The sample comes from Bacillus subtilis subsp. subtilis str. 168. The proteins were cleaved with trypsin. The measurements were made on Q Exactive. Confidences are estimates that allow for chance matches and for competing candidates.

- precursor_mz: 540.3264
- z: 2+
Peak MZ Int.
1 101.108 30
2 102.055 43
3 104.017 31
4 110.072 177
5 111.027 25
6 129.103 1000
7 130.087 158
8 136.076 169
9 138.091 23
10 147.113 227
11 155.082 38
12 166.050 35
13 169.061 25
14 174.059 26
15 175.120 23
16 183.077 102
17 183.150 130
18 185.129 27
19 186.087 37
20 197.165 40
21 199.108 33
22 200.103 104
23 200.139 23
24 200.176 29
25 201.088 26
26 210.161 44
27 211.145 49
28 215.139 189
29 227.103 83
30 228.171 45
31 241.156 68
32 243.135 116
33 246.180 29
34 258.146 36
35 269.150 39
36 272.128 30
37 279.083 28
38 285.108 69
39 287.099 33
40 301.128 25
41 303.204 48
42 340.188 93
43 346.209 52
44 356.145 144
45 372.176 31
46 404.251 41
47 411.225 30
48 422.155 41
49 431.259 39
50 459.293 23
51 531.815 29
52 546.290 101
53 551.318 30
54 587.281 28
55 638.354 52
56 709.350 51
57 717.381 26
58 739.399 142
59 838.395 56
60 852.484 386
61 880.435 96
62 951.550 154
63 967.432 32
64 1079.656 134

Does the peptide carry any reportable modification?
Negative.

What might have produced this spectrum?
  KVLTSFTGVK | 99%

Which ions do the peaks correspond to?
[(101.11, "a1"), (129.10, "y1-H2O"), (130.09, "y1-NH3"), (147.11, "y1"), (200.18, "a2"), (210.16, "b2-H2O"), (211.15, "b2-NH3"), (228.17, "b2"), (246.18, "y2"), (258.15, "internal-TGV"), (303.20, "y3"), (404.25, "y4"), (531.82, "prec-NH3++"), (551.32, "y5"), (638.35, "y6"), (739.40, "y7"), (852.48, "y8"), (951.55, "y9")]

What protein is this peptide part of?
UDP-N-acetylmuramoylalanine--D-glutamate ligase (murD, Q03522), residues 304 to 313.